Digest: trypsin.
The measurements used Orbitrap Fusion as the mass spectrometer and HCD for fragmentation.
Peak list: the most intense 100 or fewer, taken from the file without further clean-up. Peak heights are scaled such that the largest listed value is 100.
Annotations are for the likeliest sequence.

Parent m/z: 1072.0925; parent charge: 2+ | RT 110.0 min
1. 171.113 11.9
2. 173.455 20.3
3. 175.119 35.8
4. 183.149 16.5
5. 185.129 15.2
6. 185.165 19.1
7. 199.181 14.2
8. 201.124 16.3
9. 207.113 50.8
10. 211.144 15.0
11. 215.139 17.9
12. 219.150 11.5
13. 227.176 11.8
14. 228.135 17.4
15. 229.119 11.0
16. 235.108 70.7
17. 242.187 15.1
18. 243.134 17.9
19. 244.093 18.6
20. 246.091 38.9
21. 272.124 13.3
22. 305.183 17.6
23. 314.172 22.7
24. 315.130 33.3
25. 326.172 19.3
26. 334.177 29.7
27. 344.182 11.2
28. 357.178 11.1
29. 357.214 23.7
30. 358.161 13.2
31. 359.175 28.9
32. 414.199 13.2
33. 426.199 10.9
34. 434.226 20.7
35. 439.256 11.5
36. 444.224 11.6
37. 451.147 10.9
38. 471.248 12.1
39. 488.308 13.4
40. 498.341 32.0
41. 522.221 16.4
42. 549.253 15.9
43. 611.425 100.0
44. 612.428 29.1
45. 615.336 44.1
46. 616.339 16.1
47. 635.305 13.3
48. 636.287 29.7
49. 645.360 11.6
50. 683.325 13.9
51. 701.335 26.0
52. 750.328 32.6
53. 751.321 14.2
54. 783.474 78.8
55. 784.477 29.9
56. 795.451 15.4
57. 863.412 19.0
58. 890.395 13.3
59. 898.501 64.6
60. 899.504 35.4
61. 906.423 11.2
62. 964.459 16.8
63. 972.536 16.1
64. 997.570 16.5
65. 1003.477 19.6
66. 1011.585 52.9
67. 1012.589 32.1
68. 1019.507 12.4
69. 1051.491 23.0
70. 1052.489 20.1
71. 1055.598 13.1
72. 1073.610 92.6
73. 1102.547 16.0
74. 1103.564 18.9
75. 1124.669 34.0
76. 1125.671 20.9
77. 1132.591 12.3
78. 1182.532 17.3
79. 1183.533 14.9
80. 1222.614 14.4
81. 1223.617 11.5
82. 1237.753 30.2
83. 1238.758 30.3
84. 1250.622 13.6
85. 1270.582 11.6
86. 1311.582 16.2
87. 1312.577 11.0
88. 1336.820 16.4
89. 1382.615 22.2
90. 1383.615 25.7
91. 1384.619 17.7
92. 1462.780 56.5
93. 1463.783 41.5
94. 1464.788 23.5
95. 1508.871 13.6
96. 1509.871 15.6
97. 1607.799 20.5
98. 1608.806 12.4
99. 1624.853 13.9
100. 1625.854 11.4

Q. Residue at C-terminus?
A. Arginine, written R.

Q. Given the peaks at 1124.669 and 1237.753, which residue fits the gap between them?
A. With a residue mass of 113.084, leucine or isoleucine (L/I) matches the gap of 113.084.

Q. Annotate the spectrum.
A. y1 +R = 175.119 | y4 +PLI = 498.341 | y5 +I = 611.425 | y7 +GD = 783.474 | y8 +N[+0.9840] = 898.501 | y9 +I = 1011.585 | y10 +I = 1124.669 | y11 +L = 1237.753 | y12 +V = 1336.820 | y14 +GD = 1508.871 | b2 +IK = 242.187 | b3 +D = 357.214 | b5 +YD = 635.305 | b8 +GDV = 906.423 | b9 +L = 1019.507 | b10 +I = 1132.591 | internal GDV = 272.124 | internal DIP = 326.172 | internal DIPL = 439.256 | internal DYDG = 451.147 | internal KDYD = 522.221 | y5 M+1 = 612.428 | y7 M+1 = 784.477 | y8 M+1 = 899.504 | y9 M+1 = 1012.589 | y10 M+1 = 1125.671 | y11 M+1 = 1238.758 | y14 M+1 = 1509.871

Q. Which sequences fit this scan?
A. IKDYDGDVLIIN[+0.9840]GDIPLIR (near certain, 99%)